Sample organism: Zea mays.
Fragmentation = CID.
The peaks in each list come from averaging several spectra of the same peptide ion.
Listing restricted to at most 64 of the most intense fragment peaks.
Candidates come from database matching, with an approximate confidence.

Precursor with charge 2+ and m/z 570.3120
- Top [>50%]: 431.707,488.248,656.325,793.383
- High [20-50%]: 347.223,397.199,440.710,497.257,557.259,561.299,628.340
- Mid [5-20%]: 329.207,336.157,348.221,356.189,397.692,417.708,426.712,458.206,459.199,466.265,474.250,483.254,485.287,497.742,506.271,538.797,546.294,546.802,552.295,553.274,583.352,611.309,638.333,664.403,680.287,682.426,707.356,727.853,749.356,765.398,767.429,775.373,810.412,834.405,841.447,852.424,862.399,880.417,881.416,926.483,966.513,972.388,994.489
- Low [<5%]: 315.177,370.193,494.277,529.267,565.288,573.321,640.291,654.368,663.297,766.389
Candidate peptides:
  RGEDVVHSLK - 99%
PTMs: none
Explained intensity: 72%
Bonds covered: 7 of 9
Residues whose order the peaks leave open: R1-G2, E3-D4
Peak identities: 315.177 is a3 | 329.207 is y3-H2O | 347.223 is y3 | 348.221 is y3 iso1 | 397.199 is b7^2 | 431.707 is b8-H2O^2 | 440.710 is b8^2 | 458.206 is b4 | 466.265 is y4-H2O | 483.254 is y9-H2O^2 | 488.248 is b9-H2O^2 | 497.257 is b9^2 | 529.267 is a5 | 557.259 is b5 | 561.299 is p-H2O^2 | 583.352 is y5 | 628.340 is a6 | 638.333 is b6-H2O | 656.325 is b6 | 664.403 is y6-H2O | 682.426 is y6 | 765.398 is a7 | 766.389 is a7 iso1 | 775.373 is b7-H2O | 793.383 is b7 | 852.424 is a8 | 862.399 is b8-H2O | 880.417 is b8 | 926.483 is y8